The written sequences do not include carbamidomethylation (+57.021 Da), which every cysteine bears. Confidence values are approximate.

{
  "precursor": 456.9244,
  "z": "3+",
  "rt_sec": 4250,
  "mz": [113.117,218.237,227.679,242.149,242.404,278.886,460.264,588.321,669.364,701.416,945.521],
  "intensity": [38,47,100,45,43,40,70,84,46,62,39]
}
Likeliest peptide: IQPDTIIQVWR [probable, 90%]
Mods: none | Molecular formula: C63H101N17O17 | Calculated mass: 1367.7561 Da | Matched intensity: 43% | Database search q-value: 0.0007 | Protein: Beta-hexosaminidase subunit alpha (HEXA, P06865) | Protein positions: 383-393 | Species: Homo sapiens | Precursor neutral mass: 1367.751 Da | Residues whose order the peaks leave open: I1-Q2, P3-I6, V9-R11
Identified fragments:
mz,ion
460.264,y3
588.321,y4
701.416,y5
242.149,b2

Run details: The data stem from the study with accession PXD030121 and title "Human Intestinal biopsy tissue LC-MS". The analysed material came from Homo sapiens. Experimental condition: material: colon biopsy tissue; clinical group: severe ulcerative colitis; treatment: none (no infliximab history). Enzyme used for proteolysis: trypsin. Mass spectrometer: Orbitrap Exploris 480. Fragmentation method: HCD.